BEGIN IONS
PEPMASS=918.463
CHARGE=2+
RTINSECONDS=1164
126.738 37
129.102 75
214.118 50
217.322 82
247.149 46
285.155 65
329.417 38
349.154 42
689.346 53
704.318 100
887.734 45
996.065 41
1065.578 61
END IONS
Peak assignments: {"y9": 1065.578, "b2 +VN": 214.118, "b3 +A": 285.155, "y1-H2O": 129.102}
Sequence: VNAFDSHPC(cam)HIQIVAK 0.60
Observed mass: 1834.911 Da

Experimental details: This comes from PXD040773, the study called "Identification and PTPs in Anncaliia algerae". The biological material was derived from Anncaliia algerae. Sample details: material: purified polar tubes from germinated spores; extract: total extract: 2.5% SDS with 100 mM DTT. For digestion, trypsin was used. MS instrument: Q Exactive HF | fragmentation: HCD.